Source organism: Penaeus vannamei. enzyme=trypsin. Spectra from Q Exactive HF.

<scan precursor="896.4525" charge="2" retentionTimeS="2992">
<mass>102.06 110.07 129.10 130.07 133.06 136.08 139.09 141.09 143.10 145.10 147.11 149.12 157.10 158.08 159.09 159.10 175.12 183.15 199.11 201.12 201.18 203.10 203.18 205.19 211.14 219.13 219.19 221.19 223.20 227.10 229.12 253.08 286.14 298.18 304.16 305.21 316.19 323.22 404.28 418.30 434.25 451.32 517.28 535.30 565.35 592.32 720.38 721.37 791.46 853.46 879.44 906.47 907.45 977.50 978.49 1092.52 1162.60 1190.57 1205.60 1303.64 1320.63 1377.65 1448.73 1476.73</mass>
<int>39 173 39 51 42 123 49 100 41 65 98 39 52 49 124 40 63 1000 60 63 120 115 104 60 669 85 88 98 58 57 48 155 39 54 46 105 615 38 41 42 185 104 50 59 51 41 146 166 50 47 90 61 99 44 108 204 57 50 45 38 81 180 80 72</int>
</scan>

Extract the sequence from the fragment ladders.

The 2+ precursor at m/z 896.4525 corresponds to a neutral mass of 1790.890 Da.

b ladder as read from the N-terminus, with a proton (1.007) as the base:
b1 434.25: +433.24 = E with the terminal +304.21
b2 535.30: +101.05 = T
b3 592.32: +57.02 = G
b4 721.37: +129.05 = E
b5 907.45: +186.08 = W
b6 978.49: +71.04 = A
b7 1092.52: +114.03 = N
b8 1205.60: +113.08 = L/I
b9 1320.63: +115.03 = D
b10 1377.65: +57.02 = G
b11 1476.73: +99.08 = V
Spacing between the final b ion and MH+ minus water: 297.16 = an unread stretch

Putting the steps together: [iTRAQ8plex]-ETGEWANLDGV<297.16>. This is not a full sequence. Leu and Ile weigh the same, so both are written L.

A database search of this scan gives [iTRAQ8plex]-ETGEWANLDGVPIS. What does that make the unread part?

297.16 = PIS (calculated 297.169)
The whole peptide comes to 1790.899 Da, against 1790.890 measured.

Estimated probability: 99%
Fragment matches: 316.19 y3; 1092.52 b7; 434.25 b1; 1377.65 b10; 721.37 b4; 159.09 Imm-W; 978.49 b6; 907.45 b5; 219.13 y2; 1320.63 b9; 1448.73 a11; 1476.73 b11; 201.12 y2-H2O; 535.30 b2; 298.18 y3-H2O; 517.28 b2-H2O; 1205.60 b8; 592.32 b3; 286.14 internal LDG; 102.06 Imm-E